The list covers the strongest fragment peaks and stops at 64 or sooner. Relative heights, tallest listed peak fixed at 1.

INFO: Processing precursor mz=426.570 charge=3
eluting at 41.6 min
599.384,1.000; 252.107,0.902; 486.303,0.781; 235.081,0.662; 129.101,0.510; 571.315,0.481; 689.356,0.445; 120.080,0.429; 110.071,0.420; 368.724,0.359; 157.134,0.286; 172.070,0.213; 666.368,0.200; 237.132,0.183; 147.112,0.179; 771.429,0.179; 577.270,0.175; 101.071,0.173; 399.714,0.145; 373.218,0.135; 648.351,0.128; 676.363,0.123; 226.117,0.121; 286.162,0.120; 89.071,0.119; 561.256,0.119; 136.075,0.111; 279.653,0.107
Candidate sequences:
1. GNVVHSLPQQAK 90%
Modified residues: none
Elemental formula: C55H92N18O17
Share of listed intensity explained: 28%
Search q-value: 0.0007
Protein: Eukaryotic translation initiation factor 2A (YGR054W, P53235)
Protein's organism: Saccharomyces cerevisiae
Interpreted peaks:
599.384,1.000 <unassigned>; 252.107,0.902 <unassigned>; 486.303,0.781 <unassigned>; 235.081,0.662 <unassigned>; 129.101,0.510 <y1-H2O>; 571.315,0.481 <y5>; 689.356,0.445 <unassigned>; 120.080,0.429 <unassigned>; 110.071,0.420 <imm H>; 368.724,0.359 <unassigned>; 157.134,0.286 <unassigned>; 172.070,0.213 <b2>; 666.368,0.200 <unassigned>; 237.132,0.183 <unassigned>; 147.112,0.179 <y1>; 771.429,0.179 <y7>; 577.270,0.175 <b6-NH3>; 101.071,0.173 <imm Q>; 399.714,0.145 <unassigned>; 373.218,0.135 <unassigned>; 648.351,0.128 <unassigned>; 676.363,0.123 <unassigned>; 226.117,0.121 <unassigned>; 286.162,0.120 <y5++>; 89.071,0.119 <unassigned>; 561.256,0.119 <unassigned>; 136.075,0.111 <unassigned>; 279.653,0.107 <unassigned>

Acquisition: The sample was sourced from Saccharomyces cerevisiae. Sample details: material: whole cell lysate, affinity pulldown eluate; medium: YPD; time: mid-exponential phase. Protein digestion was performed with trypsin. The experiment used Q Exactive as its mass spectrometer.